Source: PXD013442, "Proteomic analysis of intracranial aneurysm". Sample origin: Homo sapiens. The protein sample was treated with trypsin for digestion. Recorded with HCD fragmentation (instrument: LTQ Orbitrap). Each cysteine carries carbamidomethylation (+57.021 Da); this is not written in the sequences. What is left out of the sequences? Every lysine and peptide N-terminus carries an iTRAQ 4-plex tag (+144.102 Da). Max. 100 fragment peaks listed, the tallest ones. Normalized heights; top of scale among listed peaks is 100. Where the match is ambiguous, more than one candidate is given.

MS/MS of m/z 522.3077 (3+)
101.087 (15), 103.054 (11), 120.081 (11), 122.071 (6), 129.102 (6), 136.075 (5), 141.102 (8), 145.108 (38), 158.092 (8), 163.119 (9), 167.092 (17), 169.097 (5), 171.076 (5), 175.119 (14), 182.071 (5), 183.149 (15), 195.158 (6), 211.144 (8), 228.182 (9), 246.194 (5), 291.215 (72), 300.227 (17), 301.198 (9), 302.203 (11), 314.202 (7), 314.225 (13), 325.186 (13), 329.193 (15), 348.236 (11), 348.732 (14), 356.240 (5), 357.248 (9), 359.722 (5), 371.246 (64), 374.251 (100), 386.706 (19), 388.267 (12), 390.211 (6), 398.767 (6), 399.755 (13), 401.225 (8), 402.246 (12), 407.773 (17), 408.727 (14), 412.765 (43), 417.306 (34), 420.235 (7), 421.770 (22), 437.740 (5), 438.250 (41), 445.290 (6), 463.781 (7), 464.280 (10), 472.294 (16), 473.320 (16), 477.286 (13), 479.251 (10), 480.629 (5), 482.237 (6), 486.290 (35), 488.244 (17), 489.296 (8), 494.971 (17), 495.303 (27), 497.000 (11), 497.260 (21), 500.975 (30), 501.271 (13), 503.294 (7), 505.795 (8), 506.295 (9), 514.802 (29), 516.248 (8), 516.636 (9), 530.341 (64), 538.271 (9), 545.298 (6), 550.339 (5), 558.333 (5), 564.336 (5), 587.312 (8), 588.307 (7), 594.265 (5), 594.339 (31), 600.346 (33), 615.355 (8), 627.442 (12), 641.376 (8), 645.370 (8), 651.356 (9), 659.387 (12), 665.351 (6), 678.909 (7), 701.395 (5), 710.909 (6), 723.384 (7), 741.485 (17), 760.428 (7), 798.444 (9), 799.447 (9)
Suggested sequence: KPLNTEGVM[+15.9949]K
Match confidence: high, 99%
Calculated monoisotopic mass: 1563.9020 Da
Intensity explained: 50%
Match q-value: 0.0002
Protein match: Coagulation factor XIII A chain (F13A1, P00488)
Measured neutral mass: 1563.901 Da
Residues whose order the peaks leave open: P2-L3
Peaks accounted for: 374.251 y(2)-CH4SO | 291.215 y(1) | 371.246 b(4)^2+ | 530.341 y(4)-CH4SO | 412.765 b(5)-H2O^2+ | 438.250 y(2) | 145.108 intact tag | 486.290 b(6)^2+ | 417.306 b(1) | 594.339 y(4) | 500.975 p-CH4SO^3+ | 514.802 b(7)^2+ | 421.770 b(5)^2+ | 741.485 b(4) | 473.320 y(3)-CH4SO | 325.186 int PLN | 477.286 b(6)-H2O^2+ | 314.225 b(3)^2+ | 659.387 y(5)-CH4SO | 627.442 b(3) | 516.636 p-NH3^3+ | 506.295 b(7)-H2O^2+ iso1 | 505.795 b(7)-H2O^2+ | 760.428 y(6)-CH4SO | 723.384 y(5) | 564.336 b(8)^2+